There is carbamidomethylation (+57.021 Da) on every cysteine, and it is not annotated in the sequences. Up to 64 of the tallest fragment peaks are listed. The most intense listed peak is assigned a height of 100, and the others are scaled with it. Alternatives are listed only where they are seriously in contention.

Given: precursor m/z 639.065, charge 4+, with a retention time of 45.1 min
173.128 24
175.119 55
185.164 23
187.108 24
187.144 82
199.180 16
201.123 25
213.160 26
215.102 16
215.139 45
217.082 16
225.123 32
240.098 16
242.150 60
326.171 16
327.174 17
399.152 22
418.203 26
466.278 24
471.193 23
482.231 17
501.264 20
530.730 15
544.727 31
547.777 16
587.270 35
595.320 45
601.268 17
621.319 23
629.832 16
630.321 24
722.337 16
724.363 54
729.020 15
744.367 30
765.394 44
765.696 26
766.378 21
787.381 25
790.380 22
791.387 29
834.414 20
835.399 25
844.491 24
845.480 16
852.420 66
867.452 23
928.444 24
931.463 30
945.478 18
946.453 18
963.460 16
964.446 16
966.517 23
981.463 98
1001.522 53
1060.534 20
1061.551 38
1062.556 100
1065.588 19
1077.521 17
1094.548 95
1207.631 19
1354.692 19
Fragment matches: no ion series assigned
Match: no peptide assigned
Precursor neutral mass: 2552.231 Da

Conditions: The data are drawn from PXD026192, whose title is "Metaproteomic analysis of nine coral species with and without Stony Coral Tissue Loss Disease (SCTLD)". Sample conditions: organism: Meandrina meandrites; material: coral nubbin (tissue with skeleton). The proteins underwent trypsin digestion. Spectra from Orbitrap Fusion Lumos.